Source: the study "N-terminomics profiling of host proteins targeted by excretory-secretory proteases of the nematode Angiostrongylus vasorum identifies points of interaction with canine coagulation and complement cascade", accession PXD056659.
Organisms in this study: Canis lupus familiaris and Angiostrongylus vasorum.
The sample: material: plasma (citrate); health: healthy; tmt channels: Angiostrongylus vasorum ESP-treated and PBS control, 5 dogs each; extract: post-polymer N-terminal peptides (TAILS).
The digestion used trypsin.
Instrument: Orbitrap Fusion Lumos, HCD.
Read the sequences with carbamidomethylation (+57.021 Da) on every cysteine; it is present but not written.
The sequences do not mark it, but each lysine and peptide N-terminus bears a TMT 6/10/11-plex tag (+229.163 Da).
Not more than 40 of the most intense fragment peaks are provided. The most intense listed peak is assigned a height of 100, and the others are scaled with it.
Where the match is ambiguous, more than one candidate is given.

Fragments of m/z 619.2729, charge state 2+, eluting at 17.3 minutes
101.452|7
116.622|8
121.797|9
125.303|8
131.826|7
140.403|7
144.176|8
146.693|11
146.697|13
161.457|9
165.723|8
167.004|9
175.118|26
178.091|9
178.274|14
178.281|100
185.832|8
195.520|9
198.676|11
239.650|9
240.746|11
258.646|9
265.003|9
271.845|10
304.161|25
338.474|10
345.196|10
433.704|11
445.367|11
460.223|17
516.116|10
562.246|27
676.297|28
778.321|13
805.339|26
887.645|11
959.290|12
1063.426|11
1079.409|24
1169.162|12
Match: DDTDEEER
Posterior probability: 99%
Mods: only the fixed ones
Share of listed intensity explained: 31%
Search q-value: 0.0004
Peak labels: 175.118 y1, 304.161 y2, 345.196 b1, 460.223 b2, 562.246 y4, 676.297 b4, 778.321 y6, 805.339 b5, 1063.426 b7